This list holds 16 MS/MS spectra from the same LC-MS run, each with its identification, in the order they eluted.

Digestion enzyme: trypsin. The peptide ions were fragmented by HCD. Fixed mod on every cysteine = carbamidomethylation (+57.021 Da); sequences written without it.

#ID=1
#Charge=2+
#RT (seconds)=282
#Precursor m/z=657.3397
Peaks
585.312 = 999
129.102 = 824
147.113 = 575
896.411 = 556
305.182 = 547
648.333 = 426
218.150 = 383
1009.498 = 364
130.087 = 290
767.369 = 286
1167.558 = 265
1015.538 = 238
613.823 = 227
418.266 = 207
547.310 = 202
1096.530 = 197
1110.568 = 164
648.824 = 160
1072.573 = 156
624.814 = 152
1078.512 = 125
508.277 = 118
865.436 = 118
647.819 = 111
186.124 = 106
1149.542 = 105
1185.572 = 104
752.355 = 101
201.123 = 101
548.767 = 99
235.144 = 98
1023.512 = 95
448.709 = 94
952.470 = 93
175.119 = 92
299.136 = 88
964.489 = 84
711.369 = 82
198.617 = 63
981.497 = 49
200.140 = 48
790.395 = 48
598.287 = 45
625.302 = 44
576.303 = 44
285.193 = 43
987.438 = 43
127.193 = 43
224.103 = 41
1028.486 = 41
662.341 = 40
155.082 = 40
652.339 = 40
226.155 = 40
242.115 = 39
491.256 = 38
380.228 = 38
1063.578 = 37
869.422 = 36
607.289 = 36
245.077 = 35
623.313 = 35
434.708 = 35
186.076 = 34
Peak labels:
147.11,y1 +K
218.15,y2 +A
305.18,y3 +S
418.27,y4 +I
547.31,y5 +E
662.34,y6 +D
790.40,y7 +Q
1015.54,y9 +PK
508.28,y9(2+)
1072.57,y10 +G
585.31,y11(2+) +P
613.82,y12(2+) +G
242.12,b3 +SGP
299.14,b4 +G
652.34,b7 +PKQ
767.37,b8 +D
896.41,b9 +E
448.71,b9(2+)
1009.50,b10 +I
1096.53,b11 +S
548.77,b11(2+)
1167.56,b12 +A
129.10,y1-H2O
130.09,y1-NH3
200.14,y2-H2O
201.12,y2-NH3
576.30,y11-H2O(2+)
224.10,b3-H2O
1078.51,b11-H2O
981.50,a10
648.33,parent-H2O(2+)
648.82,parent-NH3(2+)
155.08,int. GP
226.16,int. PK
245.08,int. DE
380.23,int. PGPK
598.29,int. PKQDE
623.31,int. PGPKQD
711.37,int. PKQDEI
Peptide matches:
1. SGPGPKQDEISAK | 99%
PTMs: none; Chemical formula: C55H92N16O21

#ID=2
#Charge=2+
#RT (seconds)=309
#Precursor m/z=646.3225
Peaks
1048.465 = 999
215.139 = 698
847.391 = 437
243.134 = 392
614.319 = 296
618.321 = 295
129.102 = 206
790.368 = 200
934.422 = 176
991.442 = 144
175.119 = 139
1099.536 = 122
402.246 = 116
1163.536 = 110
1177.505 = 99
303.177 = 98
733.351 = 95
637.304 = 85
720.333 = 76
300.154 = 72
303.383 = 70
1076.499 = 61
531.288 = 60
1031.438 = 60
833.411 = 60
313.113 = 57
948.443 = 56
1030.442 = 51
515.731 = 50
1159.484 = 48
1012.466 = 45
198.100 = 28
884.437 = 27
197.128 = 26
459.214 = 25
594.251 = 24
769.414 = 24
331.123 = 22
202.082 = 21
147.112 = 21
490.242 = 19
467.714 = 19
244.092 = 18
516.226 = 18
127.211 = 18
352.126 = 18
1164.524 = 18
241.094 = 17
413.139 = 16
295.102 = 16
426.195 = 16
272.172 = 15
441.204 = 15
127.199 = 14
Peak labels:
175.12,y1 +R
272.17,y2 +P
490.24,y4 +AM[Oxidation]
720.33,y6 +TE
833.41,y7 +L
948.44,y8 +D
1076.50,y9 +Q
1163.54,y10 +S
459.21,b4
769.41,y7-CH4SO
1099.54,y10-CH4SO
441.20,b4-H2O
614.32,parent-CH4SO(2+)
637.30,parent-H2O(2+)
Peptide matches:
1. KSQDLTEAM[Oxidation]PR | 90%
PTMs: oxidation on M9; Chemical formula: C52H90N16O20S

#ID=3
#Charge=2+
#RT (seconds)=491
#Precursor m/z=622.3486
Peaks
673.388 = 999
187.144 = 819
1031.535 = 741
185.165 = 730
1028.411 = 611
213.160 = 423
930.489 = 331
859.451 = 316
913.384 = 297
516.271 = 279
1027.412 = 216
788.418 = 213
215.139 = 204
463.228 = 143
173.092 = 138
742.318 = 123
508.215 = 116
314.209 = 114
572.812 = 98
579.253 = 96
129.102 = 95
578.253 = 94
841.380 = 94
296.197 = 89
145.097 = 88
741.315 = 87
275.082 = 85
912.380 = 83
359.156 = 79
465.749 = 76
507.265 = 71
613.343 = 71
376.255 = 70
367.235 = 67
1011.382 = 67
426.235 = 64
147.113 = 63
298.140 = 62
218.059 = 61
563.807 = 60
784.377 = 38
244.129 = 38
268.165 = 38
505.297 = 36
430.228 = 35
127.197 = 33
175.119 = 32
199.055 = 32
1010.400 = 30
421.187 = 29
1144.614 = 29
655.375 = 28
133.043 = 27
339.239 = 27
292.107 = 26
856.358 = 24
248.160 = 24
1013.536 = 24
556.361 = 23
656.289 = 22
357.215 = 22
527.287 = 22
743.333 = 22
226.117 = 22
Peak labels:
147.11,y1 +K
248.16,y2 +T
376.26,y3 +K
505.30,y4 +E
673.39,y6 +PA
788.42,y7 +D
859.45,y8 +A
430.23,y8(2+)
930.49,y9 +A
465.75,y9(2+)
1031.54,y10 +T
516.27,y10(2+)
1144.61,y11 +L
572.81,y11(2+)
213.16,b2 +VL
314.21,b3 +T
129.10,y1-H2O
655.38,y6-H2O
507.27,y10-H2O(2+)
563.81,y11-H2O(2+)
296.20,b3-H2O
367.24,b4-H2O
185.17,a2
613.34,parent-H2O(2+)
145.10,int. TA-CO
173.09,int. TA
226.12,int. TAA-H2O
244.13,int. TAA
298.14,int. PAE
357.22,int. LTAA
359.16,int. TAAD
426.24,int. PAEK
Peptide matches:
1. VLTAADPAEKTK | 99%
PTMs: none; Chemical formula: C54H94N14O19
Likely also present: TLDGNYDSNSR (2+), giving y1 175.12, b2 215.14, y4 463.23, y5 578.25, y6 741.32, y8 912.38, y9 1027.41

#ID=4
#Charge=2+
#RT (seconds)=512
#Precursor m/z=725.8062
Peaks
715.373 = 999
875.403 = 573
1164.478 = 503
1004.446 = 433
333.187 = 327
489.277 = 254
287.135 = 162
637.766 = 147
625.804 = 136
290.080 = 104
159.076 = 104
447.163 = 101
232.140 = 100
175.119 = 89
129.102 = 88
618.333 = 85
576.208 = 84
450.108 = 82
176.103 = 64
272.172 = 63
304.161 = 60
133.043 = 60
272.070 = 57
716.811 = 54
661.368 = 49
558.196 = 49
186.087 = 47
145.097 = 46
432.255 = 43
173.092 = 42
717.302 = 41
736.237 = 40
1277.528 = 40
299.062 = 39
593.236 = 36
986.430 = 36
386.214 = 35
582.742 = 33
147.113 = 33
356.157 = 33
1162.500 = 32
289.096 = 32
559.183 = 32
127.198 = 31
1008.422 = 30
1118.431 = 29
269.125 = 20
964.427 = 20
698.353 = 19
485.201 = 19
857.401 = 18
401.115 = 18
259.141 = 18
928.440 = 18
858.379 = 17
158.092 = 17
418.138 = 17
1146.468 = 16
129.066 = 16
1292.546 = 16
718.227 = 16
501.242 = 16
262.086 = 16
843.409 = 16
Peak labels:
175.12,y1 +R
232.14,y2 +G
333.19,y3 +T
432.26,y4 +V
489.28,y5 +G
715.37,y7 +PE
875.40,y8 +C
1004.45,y9 +E
1164.48,y10 +C
582.74,y10(2+)
159.08,b2 +TG
287.14,b3 +Q
447.16,b4 +C
576.21,b5 +E
736.24,b6 +C
1118.43,b10
158.09,y1-NH3
698.35,y7-NH3
857.40,y8-H2O
858.38,y8-NH3
986.43,y9-H2O
1146.47,y10-H2O
637.77,y11-H2O(2+)
269.13,b3-H2O
558.20,b5-H2O
559.18,b5-NH3
718.23,b6-H2O
259.14,a3
186.09,int. GQ
262.09,int. CE-CO
272.07,int. CE-H2O
289.10,int. QC
290.08,int. CE
418.14,int. QCE
450.11,int. CEC
133.04,immonium C(cam)
Peptide matches:
1. TGQCECPEGVTGR | 99%
PTMs: only the fixed ones; Chemical formula: C55H91N19O23S2

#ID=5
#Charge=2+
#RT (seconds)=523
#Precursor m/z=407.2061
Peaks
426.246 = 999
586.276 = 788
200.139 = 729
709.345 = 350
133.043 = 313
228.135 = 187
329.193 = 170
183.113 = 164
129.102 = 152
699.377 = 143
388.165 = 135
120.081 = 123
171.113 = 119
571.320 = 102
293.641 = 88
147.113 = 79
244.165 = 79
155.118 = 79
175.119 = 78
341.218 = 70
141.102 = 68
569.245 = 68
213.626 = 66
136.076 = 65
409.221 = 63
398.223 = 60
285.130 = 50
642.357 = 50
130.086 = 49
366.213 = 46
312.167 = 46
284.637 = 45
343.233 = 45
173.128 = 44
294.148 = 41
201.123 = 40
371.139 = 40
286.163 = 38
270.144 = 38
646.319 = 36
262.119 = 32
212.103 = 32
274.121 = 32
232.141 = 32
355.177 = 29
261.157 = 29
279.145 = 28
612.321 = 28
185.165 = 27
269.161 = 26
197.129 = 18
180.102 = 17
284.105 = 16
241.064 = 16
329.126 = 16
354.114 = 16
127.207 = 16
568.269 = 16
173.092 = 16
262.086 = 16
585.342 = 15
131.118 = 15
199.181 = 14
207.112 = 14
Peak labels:
175.12,y1 +R
232.14,y2 +G
329.19,y3 +P
426.25,y4 +P
213.63,y4(2+)
586.28,y5 +C
293.64,y5(2+)
228.14,b2 +NL
388.17,b3 +C
312.17,y3-NH3
409.22,y4-NH3
569.25,y5-NH3
285.13,y5-NH3(2+)
371.14,b3-NH3
200.14,a2
274.12,int. LC
133.04,immonium C(cam)
Peptide matches:
1. NLCPPGR | 98%
PTMs: only the fixed ones; Chemical formula: C33H56N12O10S

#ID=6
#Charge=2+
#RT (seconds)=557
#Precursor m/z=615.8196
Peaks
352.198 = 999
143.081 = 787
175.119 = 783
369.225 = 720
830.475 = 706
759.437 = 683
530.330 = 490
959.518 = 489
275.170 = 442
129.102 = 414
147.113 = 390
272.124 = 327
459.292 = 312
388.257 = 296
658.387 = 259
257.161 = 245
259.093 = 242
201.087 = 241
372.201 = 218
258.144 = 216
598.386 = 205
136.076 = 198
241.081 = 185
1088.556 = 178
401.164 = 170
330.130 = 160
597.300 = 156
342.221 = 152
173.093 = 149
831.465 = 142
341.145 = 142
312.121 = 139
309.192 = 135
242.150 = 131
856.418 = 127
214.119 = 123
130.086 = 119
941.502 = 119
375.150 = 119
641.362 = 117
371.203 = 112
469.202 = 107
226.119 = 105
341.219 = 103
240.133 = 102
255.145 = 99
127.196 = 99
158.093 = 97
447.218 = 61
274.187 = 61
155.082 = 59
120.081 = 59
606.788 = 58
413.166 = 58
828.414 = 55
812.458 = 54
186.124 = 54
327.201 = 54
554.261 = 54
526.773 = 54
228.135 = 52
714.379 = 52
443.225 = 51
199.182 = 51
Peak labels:
147.11,y1 +K
275.17,y2 +Q
388.26,y3 +I
459.29,y4 +A
530.33,y5 +A
658.39,y6 +Q
759.44,y7 +T
830.48,y8 +A
959.52,y9 +E
1088.56,y10 +E
143.08,b2 +AA
272.12,b3 +E
401.16,b4 +E
129.10,y1-H2O
130.09,y1-NH3
257.16,y2-H2O
258.14,y2-NH3
641.36,y6-NH3
812.46,y8-H2O
941.50,y9-H2O
155.08,int. AT-H2O
173.09,int. AT
201.09,int. AE
241.08,int. EE-H2O
242.15,int. IQ
259.09,int. EE
312.12,int. AEE-H2O
330.13,int. AEE
Peptide matches:
1. AAEEATQAAIQK | 99%
PTMs: none; Chemical formula: C51H87N15O20

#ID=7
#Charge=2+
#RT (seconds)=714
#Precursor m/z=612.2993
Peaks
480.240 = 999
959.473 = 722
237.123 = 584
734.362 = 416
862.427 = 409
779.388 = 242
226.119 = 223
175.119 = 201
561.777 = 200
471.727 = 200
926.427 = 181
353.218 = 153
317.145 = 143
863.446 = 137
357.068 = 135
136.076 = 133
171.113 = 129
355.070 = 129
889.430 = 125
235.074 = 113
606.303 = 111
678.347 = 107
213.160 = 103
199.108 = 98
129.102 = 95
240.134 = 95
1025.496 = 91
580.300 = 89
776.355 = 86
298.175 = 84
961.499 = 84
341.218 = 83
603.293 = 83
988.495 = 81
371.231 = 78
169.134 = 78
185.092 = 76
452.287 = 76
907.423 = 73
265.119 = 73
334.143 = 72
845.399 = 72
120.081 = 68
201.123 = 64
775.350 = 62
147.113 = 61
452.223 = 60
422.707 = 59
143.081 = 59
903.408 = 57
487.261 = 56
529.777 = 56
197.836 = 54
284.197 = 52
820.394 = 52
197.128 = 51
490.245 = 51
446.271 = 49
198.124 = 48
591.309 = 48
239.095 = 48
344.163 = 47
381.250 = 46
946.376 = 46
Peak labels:
175.12,y1 +R
591.31,y5
678.35,y6 +S
779.39,y7 +T
926.43,y8 +M[Oxidation]
1025.50,y9 +V
561.78,y10(2+) +P
199.11,b2 +TP
298.18,b3 +V
862.43,y8-CH4SO
961.50,y9-CH4SO
529.78,y10-CH4SO(2+)
171.11,a2
580.30,parent-CH4SO(2+)
603.29,parent-H2O(2+)
Peptide matches:
1. TPVM[Oxidation]TSSTLDR | 99%
PTMs: oxidation on M4; Chemical formula: C49H86N14O20S

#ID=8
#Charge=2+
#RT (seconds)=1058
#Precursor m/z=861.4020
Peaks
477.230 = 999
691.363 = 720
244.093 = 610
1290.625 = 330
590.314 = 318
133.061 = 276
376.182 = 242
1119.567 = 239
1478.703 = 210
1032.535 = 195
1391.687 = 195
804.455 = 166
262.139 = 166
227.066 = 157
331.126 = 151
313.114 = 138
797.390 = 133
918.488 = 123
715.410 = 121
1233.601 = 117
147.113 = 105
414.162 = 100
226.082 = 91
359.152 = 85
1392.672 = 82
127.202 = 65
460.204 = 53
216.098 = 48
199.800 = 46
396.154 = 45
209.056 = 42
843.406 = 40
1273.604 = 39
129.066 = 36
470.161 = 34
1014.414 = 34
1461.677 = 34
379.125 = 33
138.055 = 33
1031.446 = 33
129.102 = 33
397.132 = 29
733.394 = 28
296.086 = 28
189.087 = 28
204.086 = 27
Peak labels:
147.11,y1 +K
262.14,y2 +D
376.18,y3 +N
477.23,y4 +T
590.31,y5 +I
691.36,y6 +T
804.46,y7 +I
918.49,y8 +N
1032.54,y9 +N
1119.57,y10 +S
1233.60,y11 +N
1290.63,y12 +G
1391.69,y13 +T
1478.70,y14 +S
244.09,b2 +DQ
331.13,b3 +S
1031.45,b10
129.10,y1-H2O
359.15,y3-NH3
460.20,y4-NH3
1273.60,y12-NH3
1461.68,y14-NH3
226.08,b2-H2O
227.07,b2-NH3
313.11,b3-H2O
414.16,b4-H2O
1014.41,b10-NH3
216.10,a2
189.09,int. ST
Peptide matches:
1. DQSTGNSNNITITNDK | 99%
PTMs: none; Chemical formula: C67H112N22O31

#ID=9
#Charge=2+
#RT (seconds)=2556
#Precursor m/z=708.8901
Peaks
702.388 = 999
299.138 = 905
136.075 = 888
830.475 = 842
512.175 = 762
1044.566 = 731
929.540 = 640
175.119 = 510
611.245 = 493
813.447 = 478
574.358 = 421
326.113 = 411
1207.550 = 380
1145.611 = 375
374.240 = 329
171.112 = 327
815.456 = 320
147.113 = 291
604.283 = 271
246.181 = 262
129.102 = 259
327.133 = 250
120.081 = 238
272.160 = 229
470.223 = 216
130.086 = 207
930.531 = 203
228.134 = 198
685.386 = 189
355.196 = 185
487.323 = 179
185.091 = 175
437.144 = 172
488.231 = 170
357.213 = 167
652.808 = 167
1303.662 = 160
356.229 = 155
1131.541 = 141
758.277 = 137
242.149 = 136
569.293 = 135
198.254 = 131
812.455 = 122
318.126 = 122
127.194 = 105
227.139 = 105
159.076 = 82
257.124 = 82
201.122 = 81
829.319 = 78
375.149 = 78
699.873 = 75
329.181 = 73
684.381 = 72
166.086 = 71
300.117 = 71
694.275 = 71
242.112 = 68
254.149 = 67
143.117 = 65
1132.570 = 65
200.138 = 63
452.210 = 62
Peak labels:
147.11,y1 +K
246.18,y2 +V
374.24,y3 +Q
487.32,y4 +I
574.36,y5 +S
830.48,y7 +QQ
929.54,y8 +V
1044.57,y9 +D
1145.61,y10 +T
171.11,b2 +LG
272.16,b3 +T
488.23,b5 +TD
129.10,y1-H2O
130.09,y1-NH3
356.23,y3-H2O
357.21,y3-NH3
685.39,y6-NH3
812.46,y7-H2O
813.45,y7-NH3
254.15,b3-H2O
355.20,b4-H2O
470.22,b5-H2O
569.29,b6-H2O
143.12,a2
699.87,parent-H2O(2+)
159.08,int. GT
200.14,int. VQ-CO
201.12,int. SI
228.13,int. VQ
242.15,int. IQ
257.12,int. QQ
300.12,int. TTD-H2O
318.13,int. TTD
329.18,int. QSI
375.15,int. GTTD
Peptide matches:
1. LGTTDVQQSIQVK | 99%
PTMs: none; Chemical formula: C60H105N17O22

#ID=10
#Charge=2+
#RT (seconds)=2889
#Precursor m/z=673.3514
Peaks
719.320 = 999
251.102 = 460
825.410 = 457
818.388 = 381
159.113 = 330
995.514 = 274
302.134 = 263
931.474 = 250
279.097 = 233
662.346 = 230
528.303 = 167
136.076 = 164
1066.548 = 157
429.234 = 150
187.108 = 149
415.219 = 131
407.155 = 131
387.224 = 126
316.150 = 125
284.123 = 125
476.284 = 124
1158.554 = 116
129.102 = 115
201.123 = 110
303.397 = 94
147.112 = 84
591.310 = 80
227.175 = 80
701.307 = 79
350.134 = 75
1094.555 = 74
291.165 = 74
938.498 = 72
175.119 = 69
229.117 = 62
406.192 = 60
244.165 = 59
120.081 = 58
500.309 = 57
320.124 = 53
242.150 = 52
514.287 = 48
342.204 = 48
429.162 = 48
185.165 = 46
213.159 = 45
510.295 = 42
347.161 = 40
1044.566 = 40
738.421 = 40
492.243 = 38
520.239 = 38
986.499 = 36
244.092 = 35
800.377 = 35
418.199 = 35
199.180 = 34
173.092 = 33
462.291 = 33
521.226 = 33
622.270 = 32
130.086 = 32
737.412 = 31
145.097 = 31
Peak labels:
147.11,y1 +K
291.17,y3 +GS
406.19,y4 +D
521.23,y5 +D
622.27,y6 +T
719.32,y7 +P
818.39,y8 +V
931.47,y9 +L
1044.57,y10 +I
187.11,b2 +VS
302.13,b3 +D
415.22,b4 +I
528.30,b5 +L
129.10,y1-H2O
130.09,y1-NH3
701.31,y7-H2O
800.38,y8-H2O
284.12,b3-H2O
510.30,b5-H2O
159.11,a2
387.22,a4
500.31,a5
185.17,int. LV-CO
199.18,int. IL-CO
201.12,int. DI-CO
213.16,int. LV
227.18,int. IL
229.12,int. DI
316.15,int. SDI
342.20,int. DIL
429.16,int. PTDD
429.23,int. SDIL
Peptide matches:
1. VSDILVPTDDGSK | 90%
PTMs: none; Chemical formula: C57H96N14O23

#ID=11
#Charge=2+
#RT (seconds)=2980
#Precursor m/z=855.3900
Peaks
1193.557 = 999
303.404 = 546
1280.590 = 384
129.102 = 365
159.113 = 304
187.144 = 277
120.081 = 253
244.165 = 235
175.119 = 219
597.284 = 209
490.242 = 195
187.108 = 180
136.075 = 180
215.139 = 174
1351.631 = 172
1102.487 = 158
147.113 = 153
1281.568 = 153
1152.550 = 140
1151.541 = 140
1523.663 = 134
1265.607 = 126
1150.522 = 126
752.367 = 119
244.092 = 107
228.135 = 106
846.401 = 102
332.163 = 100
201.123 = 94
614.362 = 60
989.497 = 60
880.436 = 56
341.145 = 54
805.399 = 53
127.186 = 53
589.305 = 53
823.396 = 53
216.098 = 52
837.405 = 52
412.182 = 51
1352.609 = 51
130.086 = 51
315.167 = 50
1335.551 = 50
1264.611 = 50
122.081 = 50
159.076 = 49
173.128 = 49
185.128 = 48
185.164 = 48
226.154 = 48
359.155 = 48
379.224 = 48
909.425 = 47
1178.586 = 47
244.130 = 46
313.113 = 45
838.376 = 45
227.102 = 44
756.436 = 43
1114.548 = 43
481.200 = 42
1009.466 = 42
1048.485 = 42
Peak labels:
175.12,y1 +R
490.24,y3 +WE
589.31,y4 +V
752.37,y5 +Y
880.44,y6 +Q
1009.47,y7 +E
1193.56,y9 +PS
597.28,y9(2+)
1280.59,y10 +S
1351.63,y11 +A
1523.66,y13 +GD
187.11,b2 +SV
244.13,b3 +G
359.16,b4 +D
341.15,b4-H2O
412.18,b5-H2O
159.11,a2
846.40,parent-H2O(2+)
159.08,int. AS
244.09,int. GDA
136.08,immonium Y
Peptide matches:
1. SVGDASPSEQYVWER | 99%
PTMs: none; Chemical formula: C74H108N20O27

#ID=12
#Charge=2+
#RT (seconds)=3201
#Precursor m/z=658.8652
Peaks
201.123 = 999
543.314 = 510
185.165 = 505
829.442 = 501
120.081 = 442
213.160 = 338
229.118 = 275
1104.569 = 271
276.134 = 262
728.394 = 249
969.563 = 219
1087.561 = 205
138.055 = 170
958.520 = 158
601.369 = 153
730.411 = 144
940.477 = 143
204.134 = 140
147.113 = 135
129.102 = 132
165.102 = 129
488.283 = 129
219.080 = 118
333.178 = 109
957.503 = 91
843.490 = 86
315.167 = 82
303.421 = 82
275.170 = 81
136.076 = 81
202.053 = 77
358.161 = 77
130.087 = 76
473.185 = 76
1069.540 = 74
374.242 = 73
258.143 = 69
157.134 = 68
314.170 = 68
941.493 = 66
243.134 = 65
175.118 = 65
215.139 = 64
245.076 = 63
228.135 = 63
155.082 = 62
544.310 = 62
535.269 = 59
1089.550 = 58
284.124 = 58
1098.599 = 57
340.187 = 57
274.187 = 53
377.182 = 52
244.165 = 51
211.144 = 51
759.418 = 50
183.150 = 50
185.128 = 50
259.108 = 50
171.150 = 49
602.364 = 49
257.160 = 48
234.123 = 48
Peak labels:
147.11,y1 +K
204.13,y2 +G
333.18,y3 +E
543.31,y5 +PI
728.39,y7 +GQ
829.44,y8 +T
957.50,y9 +Q
1104.57,y10 +F
213.16,b2 +LV
488.28,b4 +FQ
129.10,y1-H2O
130.09,y1-NH3
315.17,y3-H2O
940.48,y9-NH3
185.17,a2
183.15,int. PI-CO
211.14,int. PI
215.14,int. IE-CO
243.13,int. IE
276.13,int. FQ
340.19,int. PIE
377.18,int. FQT
120.08,immonium F
Peptide matches:
1. LVFQTGQPIEGK | 99%
PTMs: none; Chemical formula: C60H97N15O18

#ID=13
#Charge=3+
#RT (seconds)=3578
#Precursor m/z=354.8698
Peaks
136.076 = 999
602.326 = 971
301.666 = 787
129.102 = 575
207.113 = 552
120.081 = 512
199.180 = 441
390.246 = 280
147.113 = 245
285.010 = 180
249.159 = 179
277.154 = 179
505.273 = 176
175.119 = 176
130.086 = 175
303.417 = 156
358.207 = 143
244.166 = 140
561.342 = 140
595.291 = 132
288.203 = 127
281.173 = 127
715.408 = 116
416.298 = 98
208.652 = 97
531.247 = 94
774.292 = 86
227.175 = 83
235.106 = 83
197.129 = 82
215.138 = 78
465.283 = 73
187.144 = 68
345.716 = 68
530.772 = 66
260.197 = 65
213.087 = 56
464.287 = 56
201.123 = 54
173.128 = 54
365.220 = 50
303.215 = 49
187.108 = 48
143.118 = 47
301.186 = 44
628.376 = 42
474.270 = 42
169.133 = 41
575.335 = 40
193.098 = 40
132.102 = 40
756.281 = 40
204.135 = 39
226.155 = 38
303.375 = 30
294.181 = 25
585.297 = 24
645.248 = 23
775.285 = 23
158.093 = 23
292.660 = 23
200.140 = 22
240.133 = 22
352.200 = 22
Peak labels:
175.12,y1 +R
390.25,y3 +KS
505.27,y4 +D
602.33,y5 +P
301.67,y5(2+)
715.41,y6 +L
358.21,y6(2+)
235.11,b2 +AY
158.09,y1-NH3
585.30,y5-NH3
292.66,y5-H2O(2+)
207.11,a2
199.18,int. LL-CO
213.09,int. PD
227.18,int. LL
249.16,int. YL-CO
277.15,int. YL
136.08,immonium Y
Peptide matches:
1. AYLLPDKSR | 98%
PTMs: none; Chemical formula: C48H79N13O14

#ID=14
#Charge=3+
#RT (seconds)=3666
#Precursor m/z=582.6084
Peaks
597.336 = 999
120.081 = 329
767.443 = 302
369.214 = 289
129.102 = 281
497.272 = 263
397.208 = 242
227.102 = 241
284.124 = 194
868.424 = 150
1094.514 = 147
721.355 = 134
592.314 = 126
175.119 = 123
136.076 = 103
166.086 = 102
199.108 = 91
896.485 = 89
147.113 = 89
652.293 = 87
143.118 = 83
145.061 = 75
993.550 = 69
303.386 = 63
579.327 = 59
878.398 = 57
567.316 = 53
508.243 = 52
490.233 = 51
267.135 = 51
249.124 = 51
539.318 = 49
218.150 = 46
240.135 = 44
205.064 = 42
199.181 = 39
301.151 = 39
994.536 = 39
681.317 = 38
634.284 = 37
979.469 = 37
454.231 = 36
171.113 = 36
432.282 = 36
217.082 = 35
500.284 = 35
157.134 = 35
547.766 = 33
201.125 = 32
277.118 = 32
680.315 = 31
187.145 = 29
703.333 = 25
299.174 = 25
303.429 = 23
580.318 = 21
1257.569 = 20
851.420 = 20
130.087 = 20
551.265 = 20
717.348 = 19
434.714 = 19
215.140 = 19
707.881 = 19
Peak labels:
147.11,y1 +K
218.15,y2 +A
432.28,y4 +TL
592.31,y5 +C
721.36,y6 +E
868.42,y7 +F
434.71,y7(2+)
1094.51,y9 +PE
547.77,y9(2+)
1257.57,y10 +Y
145.06,b2 +GS
652.29,b6
878.40,b8 +PE
129.10,y1-H2O
130.09,y1-NH3
201.13,y2-NH3
490.23,y8-H2O(2+)
634.28,b6-H2O
508.24,int. SEKY
120.08,immonium F
136.08,immonium Y
Peptide matches:
1. GSSEKYPEFECTLAK | 99%
PTMs: only the fixed ones; Chemical formula: C76H116N18O27S
Likely also present: GLPEGIPPLDR (2+), giving b2 171.11, y1 175.12, b4 397.21, b5 454.23, y4 500.28, b6 567.32, y5 597.34, y7 767.44, y8 896.49

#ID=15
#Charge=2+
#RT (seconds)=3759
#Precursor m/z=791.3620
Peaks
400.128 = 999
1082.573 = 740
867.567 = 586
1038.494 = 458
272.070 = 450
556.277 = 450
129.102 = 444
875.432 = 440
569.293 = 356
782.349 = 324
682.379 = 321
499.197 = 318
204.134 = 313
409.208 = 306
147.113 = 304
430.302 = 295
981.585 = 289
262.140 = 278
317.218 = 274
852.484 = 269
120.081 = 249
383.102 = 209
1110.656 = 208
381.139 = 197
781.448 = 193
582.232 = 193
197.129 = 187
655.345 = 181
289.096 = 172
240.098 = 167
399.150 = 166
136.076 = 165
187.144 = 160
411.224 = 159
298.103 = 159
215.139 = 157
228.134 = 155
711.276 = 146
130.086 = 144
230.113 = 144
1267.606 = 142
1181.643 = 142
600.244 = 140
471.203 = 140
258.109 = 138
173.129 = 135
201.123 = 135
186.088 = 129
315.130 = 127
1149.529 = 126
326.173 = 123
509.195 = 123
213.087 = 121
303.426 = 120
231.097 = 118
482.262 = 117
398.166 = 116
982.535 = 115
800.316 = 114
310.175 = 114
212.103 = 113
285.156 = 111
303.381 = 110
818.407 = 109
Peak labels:
147.11,y1 +K
262.14,y2 +D
409.21,y3 +F
556.28,y4 +F
655.35,y5 +V
818.41,y6 +Y
875.43,y7 +G
1038.49,y8 +Y
1267.61,y10 +TQ
186.09,b2 +QG
315.13,b3 +E
129.10,y1-H2O
130.09,y1-NH3
1149.53,y9-NH3
298.10,b3-NH3
398.17,b4-H2O
399.15,b4-NH3
120.08,immonium F
136.08,immonium Y
Peptide matches:
1. QGETQYGYVFFDK | 99%
PTMs: none; Chemical formula: C74H100N16O23
Likely also present: ITEQENPNLIILGK (2+), giving y2 204.13, b2 215.14, y3 317.22, y4 430.30, y8 867.57, y10 1110.66

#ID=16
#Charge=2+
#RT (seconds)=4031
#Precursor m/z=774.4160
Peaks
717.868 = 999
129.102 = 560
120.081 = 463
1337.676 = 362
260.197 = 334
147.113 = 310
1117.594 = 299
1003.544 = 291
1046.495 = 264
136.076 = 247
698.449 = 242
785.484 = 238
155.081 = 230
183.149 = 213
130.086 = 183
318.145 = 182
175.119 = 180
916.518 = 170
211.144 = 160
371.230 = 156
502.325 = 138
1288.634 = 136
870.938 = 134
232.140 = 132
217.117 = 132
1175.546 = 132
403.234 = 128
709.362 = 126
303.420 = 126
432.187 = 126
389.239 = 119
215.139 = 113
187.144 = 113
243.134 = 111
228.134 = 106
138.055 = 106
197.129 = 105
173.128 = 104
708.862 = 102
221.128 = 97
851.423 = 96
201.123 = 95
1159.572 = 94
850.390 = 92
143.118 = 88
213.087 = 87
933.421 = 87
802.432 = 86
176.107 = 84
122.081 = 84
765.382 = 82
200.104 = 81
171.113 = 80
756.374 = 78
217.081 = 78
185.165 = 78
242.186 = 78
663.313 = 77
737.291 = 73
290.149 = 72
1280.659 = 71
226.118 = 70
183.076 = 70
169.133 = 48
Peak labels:
147.11,y1 +K
260.20,y2 +L
389.24,y3 +E
502.33,y4 +I
698.45,y6 +PV
785.48,y7 +S
916.52,y8 +M
1003.54,y9 +S
1117.59,y10 +N
1280.66,y11 +Y
1337.68,y12 +G
717.87,y13(2+) +P
211.14,b2 +IP
1046.50,b10
1159.57,b11 +I
1288.63,b12 +E
129.10,y1-H2O
130.09,y1-NH3
242.19,y2-H2O
371.23,y3-H2O
708.86,y13-H2O(2+)
709.36,y13-NH3(2+)
183.15,a2
155.08,int. PG
169.13,int. PV-CO
197.13,int. PV
215.14,int. IE-CO
243.13,int. IE
318.15,int. PGY
432.19,int. PGYN
136.08,immonium Y
Peptide matches:
1. IPGYNSMSPVIELK | 90%
PTMs: none; Chemical formula: C70H114N16O21S